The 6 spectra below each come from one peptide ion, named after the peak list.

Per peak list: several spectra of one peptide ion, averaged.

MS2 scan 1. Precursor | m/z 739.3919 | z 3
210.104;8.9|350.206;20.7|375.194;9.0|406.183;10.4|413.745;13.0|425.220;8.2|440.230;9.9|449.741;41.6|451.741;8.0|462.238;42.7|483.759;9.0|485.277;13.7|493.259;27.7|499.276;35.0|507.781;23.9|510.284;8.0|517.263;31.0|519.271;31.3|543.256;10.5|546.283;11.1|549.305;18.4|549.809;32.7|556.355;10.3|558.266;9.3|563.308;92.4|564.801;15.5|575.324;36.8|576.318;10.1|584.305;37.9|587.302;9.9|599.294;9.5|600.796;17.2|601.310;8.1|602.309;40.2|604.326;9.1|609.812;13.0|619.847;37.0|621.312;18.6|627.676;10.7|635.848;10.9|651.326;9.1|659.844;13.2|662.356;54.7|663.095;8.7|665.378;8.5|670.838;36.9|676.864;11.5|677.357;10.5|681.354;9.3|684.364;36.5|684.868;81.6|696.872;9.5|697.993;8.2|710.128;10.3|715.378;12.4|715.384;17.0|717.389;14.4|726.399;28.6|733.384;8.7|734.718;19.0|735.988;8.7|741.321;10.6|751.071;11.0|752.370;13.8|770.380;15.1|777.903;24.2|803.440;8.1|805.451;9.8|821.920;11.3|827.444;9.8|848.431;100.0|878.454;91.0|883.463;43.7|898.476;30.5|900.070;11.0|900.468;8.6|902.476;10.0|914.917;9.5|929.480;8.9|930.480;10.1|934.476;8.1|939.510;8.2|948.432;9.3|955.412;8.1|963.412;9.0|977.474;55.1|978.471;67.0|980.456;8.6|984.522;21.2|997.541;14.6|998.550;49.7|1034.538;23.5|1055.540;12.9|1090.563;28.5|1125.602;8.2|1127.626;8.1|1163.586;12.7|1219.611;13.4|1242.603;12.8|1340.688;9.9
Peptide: AHAVHPITAVQ[Deamidated]LEWSLWTR
Assignment confidence: 0.99
Chemical formula: C103H154N28O27
Calculated mass: 2215.1538 Da
Order not fixed by the main ion series: A1-I7, W17-R19
Marked peaks:
- y6, 848.431
- b13²⁺, 684.868
- y7+i, 978.471
- y7, 977.474
- y5, 662.356
- y3, 462.238
- b9²⁺, 449.741
- y4, 575.324
- b10²⁺, 499.276
- b9, 898.476
- b7, 726.399
- y8, 1090.563
- b14²⁺, 777.903
- b10, 997.541
- y9, 1219.611
- y10²⁺, 659.844
- y4+i, 576.318
- b8, 827.444
- y10-NH3²⁺, 651.326
- precursor-H2O³⁺, 733.384
- y9-H2O²⁺, 601.310

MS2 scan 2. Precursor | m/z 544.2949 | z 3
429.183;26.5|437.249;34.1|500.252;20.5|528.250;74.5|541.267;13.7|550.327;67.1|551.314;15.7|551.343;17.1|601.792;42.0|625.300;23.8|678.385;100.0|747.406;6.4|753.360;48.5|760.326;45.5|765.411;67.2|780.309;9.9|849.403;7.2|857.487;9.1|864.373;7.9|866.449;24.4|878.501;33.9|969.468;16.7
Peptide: AGHYVPQLSQIVYR
Assignment confidence: 0.99
Chemical formula: C75H115N21O20
Calculated mass: 1629.8627 Da
Order not fixed by the main ion series: A1-Y4, V12-R14
Marked peaks:
- y5, 678.385
- b5, 528.250
- y6, 765.411
- y4, 550.327
- b7, 753.360
- y3, 437.249
- y7, 878.501
- b4, 429.183
- b8, 866.449
- b6, 625.300
- a5, 500.252
- b10²⁺, 541.267
- b8-NH3, 849.403
- y6-H2O, 747.406

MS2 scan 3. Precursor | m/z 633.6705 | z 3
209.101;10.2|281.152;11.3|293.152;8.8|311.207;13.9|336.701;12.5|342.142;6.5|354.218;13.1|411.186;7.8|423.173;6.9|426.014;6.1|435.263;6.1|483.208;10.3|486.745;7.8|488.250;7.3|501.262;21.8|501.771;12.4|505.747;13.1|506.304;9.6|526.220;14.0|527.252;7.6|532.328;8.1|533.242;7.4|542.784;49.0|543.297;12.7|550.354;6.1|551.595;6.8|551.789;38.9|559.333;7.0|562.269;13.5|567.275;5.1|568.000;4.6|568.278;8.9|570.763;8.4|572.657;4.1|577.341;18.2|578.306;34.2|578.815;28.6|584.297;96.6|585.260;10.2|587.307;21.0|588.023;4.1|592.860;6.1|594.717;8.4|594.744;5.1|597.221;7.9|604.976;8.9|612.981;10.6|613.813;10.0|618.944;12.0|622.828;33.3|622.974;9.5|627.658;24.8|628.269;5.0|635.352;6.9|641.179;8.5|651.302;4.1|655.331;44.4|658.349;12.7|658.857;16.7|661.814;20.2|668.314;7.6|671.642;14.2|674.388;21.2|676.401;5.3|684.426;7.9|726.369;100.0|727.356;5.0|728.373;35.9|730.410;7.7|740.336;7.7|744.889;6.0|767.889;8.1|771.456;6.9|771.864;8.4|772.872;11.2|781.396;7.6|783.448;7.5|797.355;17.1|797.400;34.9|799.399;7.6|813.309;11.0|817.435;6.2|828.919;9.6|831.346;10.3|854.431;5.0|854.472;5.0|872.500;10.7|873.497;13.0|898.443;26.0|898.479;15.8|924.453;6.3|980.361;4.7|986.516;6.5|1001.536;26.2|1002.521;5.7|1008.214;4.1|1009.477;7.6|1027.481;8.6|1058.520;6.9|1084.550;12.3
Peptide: AAIAHIPPTETAAAPDQPK
Assignment confidence: 0.99
Chemical formula: C84H135N23O27
Calculated mass: 1897.9898 Da
Order not fixed by the main ion series: A1-I6, P15-K19
Marked peaks:
- y7, 726.369
- y5, 584.297
- b11-H2O²⁺, 542.784
- y6, 655.331
- b11²⁺, 551.789
- y8, 797.400
- b12-H2O²⁺, 578.306
- b13²⁺, 622.828
- b12-H2O²⁺+i, 578.815
- b10, 1001.536
- precursor-H2O³⁺, 627.658
- b10²⁺, 501.262
- b7, 674.388
- b12²⁺, 587.307
- y13²⁺, 661.814
- b6, 577.341
- b14²⁺+i, 658.857
- y9, 898.479
- y10-NH3²⁺, 505.747
- b14²⁺, 658.349
- b10²⁺+i, 501.771
- b11-H2O, 1084.550
- b9, 872.500
- int AH, 209.101
- b13-H2O²⁺, 613.813
- y10, 1027.481
- y10-H2O, 1009.477
- b6-H2O, 559.333
- b8, 771.456
- int IAHI, 435.263
- y5-NH3, 567.275
- b9-H2O, 854.472

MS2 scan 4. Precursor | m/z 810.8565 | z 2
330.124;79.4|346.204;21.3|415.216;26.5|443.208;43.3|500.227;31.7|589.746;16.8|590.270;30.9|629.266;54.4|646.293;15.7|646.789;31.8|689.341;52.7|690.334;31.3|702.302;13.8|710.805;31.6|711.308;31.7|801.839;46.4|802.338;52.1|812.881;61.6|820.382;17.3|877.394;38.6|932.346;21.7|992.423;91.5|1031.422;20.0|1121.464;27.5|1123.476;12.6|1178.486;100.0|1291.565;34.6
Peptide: AEELGEN[Deamidated]GMVDEAQK
Assignment confidence: 0.99
Chemical formula: C65H105N17O29S
Calculated mass: 1619.6985 Da
Order not fixed by the main ion series: A1-E2, D11-E12, A13-K15
Marked peaks:
- y11, 1178.486
- y9, 992.423
- b3, 330.124
- b6, 629.266
- y6, 689.341
- precursor-NH3²⁺, 802.338
- precursor-H2O²⁺, 801.839
- b4, 443.208
- y8, 877.394
- y12, 1291.565
- y13²⁺+i, 711.308
- b5, 500.227
- y13²⁺, 710.805
- y6+i, 690.334
- y5, 590.270
- y10, 1121.464
- a4, 415.216
- b9, 932.346
- y3, 346.204
- b10, 1031.422
- y7, 820.382
- y11²⁺, 589.746
- y12²⁺, 646.293
- y13-NH3²⁺, 702.302

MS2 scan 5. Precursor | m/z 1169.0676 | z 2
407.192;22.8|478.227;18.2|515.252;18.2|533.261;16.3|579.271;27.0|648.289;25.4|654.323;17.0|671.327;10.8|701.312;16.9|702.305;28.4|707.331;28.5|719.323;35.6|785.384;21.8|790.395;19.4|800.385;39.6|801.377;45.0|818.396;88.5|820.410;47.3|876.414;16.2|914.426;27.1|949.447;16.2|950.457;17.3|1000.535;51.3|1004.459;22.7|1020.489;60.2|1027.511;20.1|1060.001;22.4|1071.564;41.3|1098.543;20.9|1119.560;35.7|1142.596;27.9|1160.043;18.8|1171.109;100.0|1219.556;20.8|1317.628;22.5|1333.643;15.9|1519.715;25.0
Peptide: AFSINDAVGEDVVAELQTAMEK
Assignment confidence: 0.99
Chemical formula: C100H161N25O37S
Calculated mass: 2336.1206 Da
Order not fixed by the main ion series: A1-F2, S3-N5, G9-E10, D11-V12, M20-K22
Marked peaks:
- b8, 818.396
- y9, 1020.489
- y7, 820.410
- b8-NH3, 801.377
- b8-H2O, 800.385
- y10, 1119.560
- b7, 719.323
- y6, 707.331
- b7-NH3, 702.305
- y5, 579.271
- b6, 648.289
- y14, 1519.715
- y3, 407.192
- b10, 1004.459
- b13, 1317.628
- y20²⁺, 1060.001
- a8, 790.395
- precursor-H2O²⁺, 1160.043
- b5-H2O, 515.252
- y4, 478.227
- y8+i, 950.457
- b7-H2O, 701.312
- b5, 533.261
- y8, 949.447
- y12, 1333.643

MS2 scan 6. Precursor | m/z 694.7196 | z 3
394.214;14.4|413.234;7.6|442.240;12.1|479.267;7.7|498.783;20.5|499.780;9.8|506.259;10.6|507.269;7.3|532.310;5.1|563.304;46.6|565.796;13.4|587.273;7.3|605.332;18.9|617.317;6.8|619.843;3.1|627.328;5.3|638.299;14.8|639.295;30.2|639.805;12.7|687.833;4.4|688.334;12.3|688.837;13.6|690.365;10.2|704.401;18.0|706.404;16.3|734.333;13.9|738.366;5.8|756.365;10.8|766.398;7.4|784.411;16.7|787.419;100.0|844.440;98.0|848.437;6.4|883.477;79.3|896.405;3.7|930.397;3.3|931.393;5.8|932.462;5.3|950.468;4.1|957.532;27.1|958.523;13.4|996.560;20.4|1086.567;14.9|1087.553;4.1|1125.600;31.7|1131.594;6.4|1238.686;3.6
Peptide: AGLKPTDTVLEIGPGTGNLTK
Assignment confidence: 0.90
Chemical formula: C91H156N24O31
Calculated mass: 2081.1368 Da
Order not fixed by the main ion series: A1-T8, G15-T16, G17-K21
Marked peaks:
- y8, 787.419
- y9, 844.440
- b9, 883.477
- b11²⁺, 563.304
- b11, 1125.600
- y10, 957.532
- b10²⁺, 498.783
- b10, 996.560
- b8, 784.411
- y11, 1086.567
- y8²⁺, 394.214
- y10+i, 958.523
- b9²⁺, 442.240
- y7, 690.365
- y10²⁺, 479.267
- int LEIG, 413.234
- b8-H2O, 766.398
- y17-NH3²⁺, 848.437
- int PTDTVL, 627.328
- y5, 532.310
- y11+i, 1087.553
- b12, 1238.686
- b12²⁺, 619.843

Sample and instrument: Taxon: Zea mays. Which fragmentation method? CID.